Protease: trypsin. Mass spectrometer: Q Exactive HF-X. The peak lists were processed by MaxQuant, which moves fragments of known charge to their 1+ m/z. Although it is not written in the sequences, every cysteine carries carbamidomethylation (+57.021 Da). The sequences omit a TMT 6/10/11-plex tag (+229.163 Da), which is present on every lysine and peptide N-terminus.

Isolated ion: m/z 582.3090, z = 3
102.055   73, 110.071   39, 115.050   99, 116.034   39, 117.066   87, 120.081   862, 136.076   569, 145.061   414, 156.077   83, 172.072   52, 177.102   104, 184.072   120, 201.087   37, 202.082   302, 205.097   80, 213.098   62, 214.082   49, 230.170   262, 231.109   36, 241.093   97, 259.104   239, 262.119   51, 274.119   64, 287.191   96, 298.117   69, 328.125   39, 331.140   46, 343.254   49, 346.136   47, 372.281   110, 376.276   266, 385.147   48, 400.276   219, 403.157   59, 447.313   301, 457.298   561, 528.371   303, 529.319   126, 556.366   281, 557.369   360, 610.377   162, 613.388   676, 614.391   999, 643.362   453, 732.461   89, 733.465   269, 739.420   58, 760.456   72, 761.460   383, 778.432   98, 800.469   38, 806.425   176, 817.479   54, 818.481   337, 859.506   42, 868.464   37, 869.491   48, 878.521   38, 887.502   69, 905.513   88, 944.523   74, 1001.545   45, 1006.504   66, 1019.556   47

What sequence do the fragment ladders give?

Neutral mass 1743.905 Da (precursor m/z 582.3090, 3+).

From the C-terminus, the y series, with water plus one proton (19.018) as its origin:
y1 376.276: +357.258 = K(+229.16)
y2 447.313: +71.037 = A
y3 610.377: +163.064 = Y
y4 739.420: +129.043 = E
y5 868.464: +129.044 = E
From the end of the y ladder to the whole peptide (MH+): 876.45 = unidentified residues

The b-ion series, read from the N-terminus, with a start of 1.007 (one proton):
b1 343.254: +342.247 = L/I with the terminal +229.16
b2 400.276: +57.022 = G
b3 529.319: +129.043 = E
b4 643.362: +114.043 = N
b5 806.425: +163.063 = Y
b7 1006.504: +200.079 = perhaps A + E (order unknown)

Across the two ladders, b 806.425 to the complement of y 868.464: 71.03 = A

So the match is LGENYAEEYAK, and its mass works out to 1743.909 Da. Telling L from I takes more than these masses.

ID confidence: 0.99
Assignments: 136.076 = immonium Y, 643.362 = b4, 447.313 = y2, 376.276 = y1, 230.170 = whole tag, 400.276 = b2, 806.425 = b5, 610.377 = y3, 529.319 = b3, 372.281 = a2, 778.432 = a5, 102.055 = immonium E, 1006.504 = b7, 739.420 = y4, 343.254 = b1, 868.464 = y5